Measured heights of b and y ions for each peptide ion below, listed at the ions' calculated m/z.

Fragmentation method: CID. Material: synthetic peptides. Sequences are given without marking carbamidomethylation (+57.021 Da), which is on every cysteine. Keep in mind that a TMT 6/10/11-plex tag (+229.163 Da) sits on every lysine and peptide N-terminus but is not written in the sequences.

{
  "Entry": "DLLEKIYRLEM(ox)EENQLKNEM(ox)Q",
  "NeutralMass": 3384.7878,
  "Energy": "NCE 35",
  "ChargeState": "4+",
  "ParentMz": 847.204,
  "msms": [[294.112, 2, "y2"], [345.197, 2, "b1"], [497.310, 1, "b8^3"], [504.273, 1, "y6^2"], [529.337, 1, "b5^2"], [537.197, 3, "y4"], [571.365, 1, "b3"], [578.018, 7, "b10^3"], [585.879, 1, "b6^2"], [627.030, 1, "b11^3"], [670.044, 6, "b12^3"], [700.408, 3, "b4"], [745.461, 2, "b8^2"], [751.073, 14, "b14^3"], [754.367, 5, "y10^2"], [793.759, 43, "b15^3"], [802.003, 2, "b9^2"], [827.884, 11, "y11^2"], [831.454, 100, "b16^3"], [866.524, 3, "b10^2"], [894.455, 13, "y5"], [896.136, 5, "y17^3"], [939.151, 1, "y18^3"], [940.042, 2, "b11^2"], [950.540, 63, "b17^3"], [976.845, 1, "y19^3"], [988.554, 26, "b18^3"], [1004.563, 6, "b12^2"], [1007.539, 8, "y6"], [1014.540, 3, "y20^3"], [1031.568, 53, "b19^3"], [1057.666, 4, "b5"], [1069.084, 4, "b13^2"], [1080.580, 16, "b20^3"], [1126.106, 8, "b14^2"], [1135.598, 2, "y7"], [1190.135, 8, "b15^2"], [1246.677, 2, "b16^2"], [1249.641, 2, "y8"]]
}

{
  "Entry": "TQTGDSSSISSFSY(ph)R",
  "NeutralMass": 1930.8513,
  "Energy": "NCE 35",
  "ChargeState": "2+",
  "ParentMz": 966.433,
  "msms": [[331.218, 5, "b1"], [418.149, 2, "y2"], [459.276, 19, "b2"], [470.202, 2, "y7^2"], [505.181, 5, "y3"], [560.324, 5, "b3"], [617.346, 5, "b4"], [652.249, 7, "y4"], [658.264, 1, "y11^2"], [686.774, 2, "y12^2"], [732.373, 100, "b5"], [737.298, 1, "y13^2"], [739.281, 10, "y5"], [801.328, 3, "y14^2"], [819.405, 8, "b6"], [826.313, 24, "y6"], [906.437, 9, "b7"], [939.397, 28, "y7"], [993.469, 8, "b8"], [1026.429, 8, "y8"], [1106.553, 15, "b9"], [1113.461, 7, "y9"], [1193.585, 8, "b10"], [1200.493, 74, "y10"], [1280.617, 7, "b11"], [1315.520, 3, "y11"], [1372.542, 8, "y12"], [1427.685, 4, "b12"], [1473.589, 8, "y13"], [1514.717, 2, "b13"], [1757.747, 4, "b14"]]
}

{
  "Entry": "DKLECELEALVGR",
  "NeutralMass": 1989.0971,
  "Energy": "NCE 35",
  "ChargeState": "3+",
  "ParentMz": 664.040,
  "msms": [[232.140, 3, "y2"], [331.209, 6, "y3"], [345.197, 26, "b1"], [351.731, 13, "b2^2"], [408.273, 18, "b3^2"], [443.753, 1, "y8^2"], [444.293, 10, "y4"], [472.794, 61, "b4^2"], [515.330, 54, "y5"], [552.810, 24, "b5^2"], [617.331, 82, "b6^2"], [644.373, 33, "y6"], [673.873, 43, "b7^2"], [702.455, 2, "b2"], [738.394, 100, "b8^2"], [757.457, 32, "y7"], [773.913, 92, "b9^2"], [815.539, 2, "b3"], [823.461, 44, "y12^2"], [830.455, 2, "b10^2"], [879.989, 11, "b11^2"], [886.499, 14, "y8"], [908.500, 31, "b12^2"], [944.582, 5, "b4"], [1046.530, 30, "y9"], [1175.573, 7, "y10"], [1233.655, 1, "b6"], [1288.657, 6, "y11"]]
}

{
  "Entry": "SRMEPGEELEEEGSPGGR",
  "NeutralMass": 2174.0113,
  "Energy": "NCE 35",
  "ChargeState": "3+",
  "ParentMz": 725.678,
  "msms": [[237.127, 9, "y5^2"], [289.162, 7, "y3"], [302.676, 4, "b3^2"], [317.202, 2, "b1"], [367.197, 3, "b4^2"], [386.215, 39, "y4"], [415.723, 3, "b5^2"], [444.234, 9, "b6^2"], [473.247, 17, "y5"], [515.744, 1, "y10^2"], [530.268, 100, "y6"], [573.277, 83, "b8^2"], [604.344, 4, "b3"], [629.819, 47, "b9^2"], [644.786, 2, "y12^2"], [659.311, 65, "y7"], [673.297, 3, "y13^2"], [733.386, 20, "b4"], [758.861, 68, "b11^2"], [788.353, 73, "y8"], [823.383, 71, "b12^2"], [830.439, 1, "b5"], [851.865, 25, "y16^2"], [887.461, 9, "b6"], [895.409, 33, "b14^2"], [917.396, 51, "y9"], [929.915, 1, "y17^2"], [943.936, 1, "b15^2"], [972.446, 8, "b16^2"], [1000.957, 18, "b17^2"], [1016.503, 11, "b7"], [1030.480, 32, "y10"], [1145.546, 15, "b8"], [1159.523, 15, "y11"], [1258.630, 7, "b9"], [1288.565, 2, "y12"], [1345.587, 2, "y13"], [1387.672, 4, "b10"], [1442.639, 33, "y14"], [1516.715, 1, "b11"], [1702.722, 2, "y16"]]
}

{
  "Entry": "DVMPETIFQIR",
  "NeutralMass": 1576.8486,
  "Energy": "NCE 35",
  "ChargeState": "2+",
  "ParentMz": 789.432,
  "msms": [[288.203, 1, "y2"], [345.197, 47, "b1"], [389.235, 2, "y6^2"], [416.262, 18, "y3"], [444.266, 44, "b2"], [563.330, 6, "y4"], [575.306, 66, "b3"], [672.359, 1, "b4"], [676.414, 3, "y5"], [777.462, 21, "y6"], [801.401, 12, "b5"], [902.449, 13, "b6"], [906.504, 3, "y7"], [1003.557, 100, "y8"], [1015.533, 20, "b7"], [1134.598, 37, "y9"], [1162.602, 9, "b8"], [1233.666, 24, "y10"], [1290.660, 10, "b9"], [1403.744, 6, "b10"]]
}

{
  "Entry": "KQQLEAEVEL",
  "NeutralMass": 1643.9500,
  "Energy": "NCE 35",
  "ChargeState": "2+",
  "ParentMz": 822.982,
  "msms": [[543.340, 23, "b5^2"], [578.858, 12, "b6^2"], [587.428, 3, "b1"], [643.379, 100, "b7^2"], [692.914, 57, "b8^2"], [715.487, 1, "b2"], [757.435, 57, "b9^2"], [843.545, 2, "b3"], [956.629, 2, "b4"], [1085.672, 4, "b5"], [1156.709, 2, "b6"], [1285.752, 3, "b7"], [1384.820, 1, "b8"]]
}

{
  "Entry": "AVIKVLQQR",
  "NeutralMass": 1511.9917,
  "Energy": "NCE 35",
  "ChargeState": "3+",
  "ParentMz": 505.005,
  "msms": [[175.119, 32, "y1"], [301.207, 12, "b1"], [303.178, 6, "y2"], [400.276, 12, "b2"], [431.236, 8, "y3"], [435.812, 63, "b4^2"], [485.347, 92, "b5^2"], [500.827, 1, "y6^2"], [513.360, 7, "b3"], [541.889, 83, "b6^2"], [544.320, 8, "y4"], [557.369, 26, "y7^2"], [605.918, 100, "b7^2"], [606.903, 37, "y8^2"], [643.389, 15, "y5"], [669.947, 97, "b8^2"], [1000.646, 1, "y6"]]
}

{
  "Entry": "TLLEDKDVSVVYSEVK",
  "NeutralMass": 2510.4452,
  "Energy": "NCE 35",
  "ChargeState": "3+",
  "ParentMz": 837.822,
  "msms": [[331.218, 4, "b1"], [376.276, 14, "y1"], [444.302, 5, "b2"], [475.344, 17, "y2"], [557.386, 5, "b3"], [579.860, 5, "b6^2"], [604.387, 10, "y3"], [637.374, 100, "b7^2"], [686.908, 28, "b8^2"], [691.419, 27, "y4"], [730.424, 54, "b9^2"], [779.958, 36, "b10^2"], [801.456, 35, "b5"], [829.492, 18, "b11^2"], [854.482, 35, "y5"], [856.006, 43, "y11^2"], [911.024, 15, "b12^2"], [913.519, 10, "y12^2"], [953.551, 24, "y6"], [954.540, 21, "b13^2"], [978.041, 5, "y13^2"], [1019.061, 14, "b14^2"], [1034.583, 5, "y14^2"], [1052.619, 7, "y7"], [1068.596, 16, "b15^2"], [1091.125, 12, "y15^2"], [1139.651, 15, "y8"], [1238.719, 19, "y9"], [1273.740, 2, "b7"], [1353.746, 2, "y10"], [1372.809, 1, "b8"], [1657.978, 1, "b11"]]
}

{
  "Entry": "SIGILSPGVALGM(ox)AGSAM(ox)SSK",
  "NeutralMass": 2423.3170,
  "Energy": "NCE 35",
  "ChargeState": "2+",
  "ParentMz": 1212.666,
  "msms": [[376.276, 5, "y1"], [430.286, 9, "b2"], [463.308, 5, "y2"], [487.308, 27, "b3"], [550.340, 5, "y3"], [600.392, 50, "b4"], [713.476, 68, "b5"], [800.508, 100, "b6"], [812.915, 5, "y15^2"], [912.466, 9, "y7"], [954.582, 14, "b8"], [983.503, 9, "y8"], [1053.651, 36, "b9"], [1054.568, 14, "y20^2"], [1124.688, 36, "b10"], [1130.538, 9, "y9"], [1187.560, 18, "y10"], [1237.772, 27, "b11"], [1294.793, 9, "b12"], [1300.644, 9, "y11"], [1371.681, 18, "y12"], [1441.829, 5, "b13"], [1512.866, 5, "b14"], [1624.824, 50, "y15"], [1711.856, 23, "y16"], [1824.940, 9, "y17"]]
}

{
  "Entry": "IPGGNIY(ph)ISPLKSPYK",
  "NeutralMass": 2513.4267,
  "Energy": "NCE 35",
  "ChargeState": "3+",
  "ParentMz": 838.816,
  "msms": [[343.254, 20, "b1"], [376.276, 4, "y1"], [539.339, 1, "y2"], [540.845, 5, "y5^2"], [554.350, 1, "b4"], [636.392, 11, "y3"], [645.913, 17, "y7^2"], [668.393, 4, "b5"], [689.429, 10, "y8^2"], [723.424, 13, "y4"], [745.971, 4, "y9^2"], [781.477, 3, "b6"], [867.486, 4, "y10^2"], [896.512, 13, "b12^2"], [924.028, 4, "y11^2"], [940.028, 1, "b13^2"], [981.049, 2, "y12^2"], [988.555, 1, "b14^2"], [1009.560, 10, "y13^2"], [1024.507, 2, "b7"], [1038.071, 37, "y14^2"], [1070.086, 4, "b15^2"], [1080.682, 3, "y5"], [1086.597, 100, "y15^2"], [1137.591, 3, "b8"], [1224.623, 1, "b9"], [1290.819, 4, "y7"], [1377.851, 3, "y8"], [1434.760, 1, "b11"]]
}